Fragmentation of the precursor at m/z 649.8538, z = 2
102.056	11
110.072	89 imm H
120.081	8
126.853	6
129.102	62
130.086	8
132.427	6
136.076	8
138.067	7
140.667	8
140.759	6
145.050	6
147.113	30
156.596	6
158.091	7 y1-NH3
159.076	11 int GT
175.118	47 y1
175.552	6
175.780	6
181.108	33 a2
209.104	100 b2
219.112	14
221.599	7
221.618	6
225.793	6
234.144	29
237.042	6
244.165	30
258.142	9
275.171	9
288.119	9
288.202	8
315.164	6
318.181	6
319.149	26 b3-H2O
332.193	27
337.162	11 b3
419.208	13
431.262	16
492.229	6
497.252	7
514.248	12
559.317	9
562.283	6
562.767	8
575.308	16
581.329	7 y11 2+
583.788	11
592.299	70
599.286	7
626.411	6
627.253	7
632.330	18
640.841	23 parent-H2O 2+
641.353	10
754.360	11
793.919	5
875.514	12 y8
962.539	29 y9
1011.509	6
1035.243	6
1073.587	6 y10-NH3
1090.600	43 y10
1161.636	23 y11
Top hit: HAQSGTIMAVKR (90%)
Elemental formula: C54H95N19O16S; Mass error: +0.4 ppm; Intensity explained: 43%; Bonds covered: 5 of 11; Source protein: Dual specificity mitogen-activated protein kinase kinase 3 (MAP2K3, P46734); Protein positions: 83-94; Measured neutral mass: 1297.693 Da

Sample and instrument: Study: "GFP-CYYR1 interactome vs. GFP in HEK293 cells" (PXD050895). Taxonomy: Homo sapiens. The sample: strain: HEK293; material: cell lysate; extract: GFP-Trap affinity pull-down. Protease: trypsin. Recorded with HCD fragmentation (instrument: Q Exactive HF-X).